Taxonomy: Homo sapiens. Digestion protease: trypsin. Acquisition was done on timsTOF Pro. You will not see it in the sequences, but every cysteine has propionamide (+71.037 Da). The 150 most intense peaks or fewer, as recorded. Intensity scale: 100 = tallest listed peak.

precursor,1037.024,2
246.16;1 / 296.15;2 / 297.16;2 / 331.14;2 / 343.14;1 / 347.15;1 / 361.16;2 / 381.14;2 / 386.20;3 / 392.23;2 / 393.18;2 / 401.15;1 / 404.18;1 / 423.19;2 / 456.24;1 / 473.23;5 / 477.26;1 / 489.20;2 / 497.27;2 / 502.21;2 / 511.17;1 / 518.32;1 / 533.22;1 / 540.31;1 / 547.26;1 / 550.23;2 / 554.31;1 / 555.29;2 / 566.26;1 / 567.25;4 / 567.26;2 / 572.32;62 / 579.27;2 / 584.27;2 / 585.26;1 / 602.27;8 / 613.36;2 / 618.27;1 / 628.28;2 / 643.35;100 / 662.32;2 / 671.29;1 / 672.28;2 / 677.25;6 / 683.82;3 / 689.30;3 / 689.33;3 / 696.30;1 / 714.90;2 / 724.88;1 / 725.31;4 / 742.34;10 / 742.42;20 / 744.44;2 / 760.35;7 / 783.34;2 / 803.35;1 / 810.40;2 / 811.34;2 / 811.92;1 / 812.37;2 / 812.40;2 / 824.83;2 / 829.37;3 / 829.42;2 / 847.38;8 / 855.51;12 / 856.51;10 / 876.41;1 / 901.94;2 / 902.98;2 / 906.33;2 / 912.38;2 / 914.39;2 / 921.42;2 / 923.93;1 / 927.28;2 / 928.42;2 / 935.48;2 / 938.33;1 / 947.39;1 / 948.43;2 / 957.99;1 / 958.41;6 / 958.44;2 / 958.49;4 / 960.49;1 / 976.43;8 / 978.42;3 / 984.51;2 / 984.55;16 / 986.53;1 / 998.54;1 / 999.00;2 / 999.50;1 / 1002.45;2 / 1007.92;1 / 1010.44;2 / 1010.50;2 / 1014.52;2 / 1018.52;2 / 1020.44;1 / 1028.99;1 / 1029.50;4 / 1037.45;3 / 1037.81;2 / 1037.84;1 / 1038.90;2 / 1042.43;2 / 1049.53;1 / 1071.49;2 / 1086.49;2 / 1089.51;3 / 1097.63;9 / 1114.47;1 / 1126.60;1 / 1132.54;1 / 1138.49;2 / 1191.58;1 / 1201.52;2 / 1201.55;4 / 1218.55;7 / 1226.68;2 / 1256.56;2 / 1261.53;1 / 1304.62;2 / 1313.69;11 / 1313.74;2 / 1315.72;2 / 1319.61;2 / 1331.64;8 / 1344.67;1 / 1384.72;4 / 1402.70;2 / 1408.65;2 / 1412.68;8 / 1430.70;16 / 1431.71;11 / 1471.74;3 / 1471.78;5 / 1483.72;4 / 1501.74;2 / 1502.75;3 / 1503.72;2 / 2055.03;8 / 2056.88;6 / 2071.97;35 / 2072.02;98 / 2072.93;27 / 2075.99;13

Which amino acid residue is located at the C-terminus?
The residue is arginine (R).

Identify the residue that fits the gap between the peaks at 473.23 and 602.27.
The spacing of 129.04 matches glutamate (E), whose residue mass is 129.04.

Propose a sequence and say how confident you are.
SALNSESASELELVAPTQAR
Est. probability: 0.99

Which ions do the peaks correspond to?
y6 = 643.35, y5 = 572.32, y7 = 742.42, y9 = 984.55, b14 = 1430.70, y8 = 855.51, b14 M+1 = 1431.71, y12 = 1313.69, y8 M+1 = 856.51, b8-H2O = 742.34, y10 = 1097.63, b6 = 602.27, b9 = 847.38, b14-H2O = 1412.68, b10 = 976.43, b13 = 1331.64, b8 = 760.35, b12 = 1218.55, b10-H2O = 958.41, b5 = 473.23, y14 = 1471.78, y13 = 1384.72, b15-H2O = 1483.72, b11 = 1089.51, b9-H2O = 829.37, b15 M+1 = 1502.75, b7 = 689.30, b4 = 386.20, y11 = 1226.68, b15 = 1501.74, b7-NH3 = 672.28, a10 = 948.43, y19-H2O²⁺ = 984.51, b11-H2O = 1071.49, b12-NH3 = 1201.52, y5-NH3 = 555.29, b6-H2O = 584.27, a14 = 1402.70, y5-H2O = 554.31, b7-H2O = 671.29, y18²⁺ = 957.99, y10-H2O²⁺ = 540.31, y2 = 246.16, b6-NH3 = 585.26

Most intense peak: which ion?
The peak at m/z 643.35 is assigned to y6, which represents the last 6 residues (APTQAR), charge 1+.

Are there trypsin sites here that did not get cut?
None present.

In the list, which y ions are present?
y2, y5, y6, y7, y8, y9, y10, y11, y12, y13, y14 and y18.